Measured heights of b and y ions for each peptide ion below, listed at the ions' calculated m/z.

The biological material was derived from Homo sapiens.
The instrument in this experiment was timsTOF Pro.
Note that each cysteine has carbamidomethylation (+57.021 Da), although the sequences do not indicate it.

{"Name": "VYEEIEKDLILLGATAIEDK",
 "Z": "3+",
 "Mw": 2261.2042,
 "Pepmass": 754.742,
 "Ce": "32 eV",
 "msms": [[263.1390,80,"b2"],[391.1823,79,"y3"],[521.2242,52,"b4"],[560.2820,55,"b9++"],[575.3035,35,"y5"],[616.8241,100,"b10++"],[676.3512,59,"y6"],[747.3883,59,"y7"],[804.4098,79,"y8"],[917.4938,70,"y9"],[936.0222,38,"y17++"],[1000.5435,61,"y18++"],[1006.4728,70,"b8"],[1030.5779,73,"y10"],[1119.5569,35,"b9"],[1143.6620,23,"y11"],[1232.6409,7,"b10"],[1345.7250,73,"b11"]]}

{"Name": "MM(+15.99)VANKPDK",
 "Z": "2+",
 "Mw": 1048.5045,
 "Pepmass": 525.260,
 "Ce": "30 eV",
 "msms": [[262.1397,98,"y2"],[279.0832,67,"b2"],[378.1516,79,"b3"],[487.2875,100,"y4"],[672.3675,71,"y6"],[771.4359,77,"y7"],[918.4713,71,"y8"]]}

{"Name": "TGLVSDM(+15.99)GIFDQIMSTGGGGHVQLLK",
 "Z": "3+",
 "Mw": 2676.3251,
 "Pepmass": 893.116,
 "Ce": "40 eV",
 "msms": [[272.1605,70,"b3"],[371.2289,38,"b4"],[373.2809,49,"y3"],[458.2609,49,"b5"],[501.3395,90,"y4"],[573.2878,68,"b6"],[600.4079,48,"y5"],[642.8401,100,"y13++"],[737.4669,77,"y6"],[777.3447,59,"b8"],[851.5098,78,"y8"],[890.4288,35,"b9"],[894.4591,77,"y17++"],[908.5312,90,"y9"],[965.5527,54,"y10"],[979.5118,82,"y19++"],[1037.4972,73,"b10"],[1053.0295,73,"y20++"],[1066.6003,78,"y11"],[1110.5430,75,"y21++"],[1152.5242,52,"b11"],[1153.6324,58,"y12"],[1154.0591,65,"y22++"],[1280.5828,66,"b12"],[1284.6729,39,"y13"],[1397.7570,43,"y14"],[1524.7073,46,"b14"]]}

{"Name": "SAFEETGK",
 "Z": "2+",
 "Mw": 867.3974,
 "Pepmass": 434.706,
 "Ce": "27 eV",
 "msms": [[305.1819,52,"y3"],[434.2245,100,"y4"],[563.2672,62,"y5"],[710.3356,52,"y6"],[722.2991,47,"b7"],[781.3727,50,"y7"]]}

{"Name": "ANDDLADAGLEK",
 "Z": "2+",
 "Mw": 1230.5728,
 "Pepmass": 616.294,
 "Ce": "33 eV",
 "msms": [[416.1412,33,"b4"],[446.2609,83,"y4"],[517.2980,42,"y5"],[600.2624,35,"b6"],[632.3250,40,"y6"],[703.3621,100,"y7"],[816.4462,57,"y8"],[931.4731,27,"y9"],[1046.5000,30,"y10"]]}

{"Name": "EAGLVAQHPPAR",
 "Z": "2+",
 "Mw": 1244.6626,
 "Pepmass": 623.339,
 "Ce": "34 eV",
 "msms": [[440.2616,82,"y4"],[577.3205,66,"y5"],[705.3791,97,"y6"],[776.4162,100,"y7"],[875.4846,57,"y8"],[903.4683,58,"b9"],[988.5687,44,"y9"]]}

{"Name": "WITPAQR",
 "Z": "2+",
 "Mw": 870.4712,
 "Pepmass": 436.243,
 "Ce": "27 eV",
 "msms": [[303.1775,100,"y2"],[374.2146,58,"y3"],[401.2183,92,"b3"],[471.2674,43,"y4"],[569.3082,89,"b5"],[572.3151,40,"y5"],[685.3992,71,"y6"]]}

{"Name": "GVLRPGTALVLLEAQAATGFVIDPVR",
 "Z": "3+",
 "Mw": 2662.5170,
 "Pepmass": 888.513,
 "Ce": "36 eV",
 "msms": [[371.2401,44,"y3"],[482.8006,57,"b10++"],[486.2671,31,"y4"],[539.3426,55,"b11++"],[595.8846,100,"b12++"],[599.3511,36,"y5"],[660.4059,58,"b13++"],[672.8671,40,"y13++"],[695.9245,58,"b14++"],[698.4196,31,"y6"],[752.4413,26,"b8"],[795.4723,46,"b16++"],[830.9908,25,"b17++"],[865.5254,33,"b9"],[881.5147,46,"b18++"],[902.5094,47,"y8"],[964.5938,38,"b10"],[983.5596,42,"b20++"],[1003.5571,32,"y9"],[1033.0939,48,"b21++"],[1074.5942,22,"y10"],[1077.6779,31,"b11"],[1145.6313,29,"y11"],[1147.1494,46,"b23++"],[1190.7620,16,"b12"],[1473.7697,10,"y14"]]}

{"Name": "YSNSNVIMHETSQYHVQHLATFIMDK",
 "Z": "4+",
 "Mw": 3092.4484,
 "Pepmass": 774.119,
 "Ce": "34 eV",
 "msms": [[262.1397,6,"y2"],[393.1802,58,"y3"],[506.2643,52,"y4"],[538.2839,66,"y9++"],[638.7850,100,"b11++"],[746.3303,70,"b13++"],[754.3804,54,"y6"],[801.9085,72,"y13++"],[825.4175,50,"y7"],[909.4538,63,"y15++"],[938.5016,28,"y8"],[959.9777,41,"y16++"],[1024.4989,69,"y17++"],[1075.5604,32,"y9"],[1093.0284,20,"y18++"],[1158.5486,56,"y19++"],[1170.5449,59,"b20++"],[1175.5150,15,"b10"],[1203.6190,33,"y10"],[1351.1450,36,"b23++"],[1439.7463,34,"y12"]]}

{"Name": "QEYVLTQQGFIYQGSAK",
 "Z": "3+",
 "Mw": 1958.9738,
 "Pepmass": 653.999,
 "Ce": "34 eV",
 "msms": [[258.1085,73,"b2"],[305.1819,16,"y3"],[327.1663,75,"y6++"],[362.2034,50,"y4"],[421.1718,73,"b3"],[490.2620,87,"y5"],[520.2402,41,"b4"],[633.3243,39,"b5"],[653.3253,89,"y6"],[734.3719,63,"b6"],[766.4094,100,"y7"],[862.4305,28,"b7"],[913.4778,66,"y8"],[970.4993,92,"y9"],[1047.5105,42,"b9"],[1098.5579,68,"y10"]]}

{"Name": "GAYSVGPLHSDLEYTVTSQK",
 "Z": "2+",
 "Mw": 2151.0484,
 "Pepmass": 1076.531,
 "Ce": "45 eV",
 "msms": [[535.2511,100,"b6"],[562.3195,53,"y5"],[826.4305,78,"y7"],[882.4468,50,"b9"],[969.4789,47,"b10"],[1326.6324,45,"b13"]]}

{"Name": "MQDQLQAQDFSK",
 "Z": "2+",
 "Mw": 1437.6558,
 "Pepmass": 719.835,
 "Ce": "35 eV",
 "msms": [[496.2402,58,"y4"],[616.2759,100,"b5"],[624.2988,27,"y5"],[695.3359,36,"y6"],[823.3945,85,"y7"],[1179.5641,55,"y10"]]}

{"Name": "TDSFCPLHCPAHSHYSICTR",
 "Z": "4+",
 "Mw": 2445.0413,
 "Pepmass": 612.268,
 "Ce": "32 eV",
 "msms": [[217.0819,6,"b2"],[276.1666,9,"y2"],[304.1139,3,"b3"],[400.1920,9,"y6++"],[436.1973,11,"y3"],[451.1823,6,"b4"],[468.7214,20,"y7++"],[479.7080,7,"b8++"],[512.2375,12,"y8++"],[549.2814,9,"y4"],[580.7669,12,"y9++"],[611.2130,5,"b5"],[616.2855,12,"y10++"],[636.3134,24,"y5"],[643.7682,3,"b11++"],[664.8118,40,"y11++"],[708.2657,2,"b6"],[712.2977,4,"b12++"],[744.8271,42,"y12++"],[755.8137,3,"b13++"],[799.3767,100,"y6"],[813.3566,37,"y13++"],[821.3498,3,"b7"],[824.3432,6,"b14++"],[869.8987,17,"y14++"],[918.4250,56,"y15++"],[936.4356,23,"y7"],[949.3909,4,"b16++"],[958.4088,4,"b8"],[998.4404,20,"y16++"],[1023.4677,17,"y8"],[1071.9746,4,"y17++"],[1115.4906,4,"y18++"],[1118.4393,4,"b9"],[1160.5266,12,"y9"],[1231.5637,6,"y10"],[1286.5293,1,"b11"],[1328.6165,13,"y11"],[1423.5881,2,"b12"],[1488.6471,3,"y12"],[1625.7059,1,"y13"]]}

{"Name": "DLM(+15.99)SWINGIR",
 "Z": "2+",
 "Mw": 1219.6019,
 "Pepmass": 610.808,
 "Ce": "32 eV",
 "msms": [[376.1537,82,"b3"],[459.2674,75,"y4"],[463.1857,94,"b4"],[572.3515,100,"y5"],[649.2650,75,"b5"],[758.4308,100,"y6"],[845.4628,71,"y7"],[992.4982,85,"y8"]]}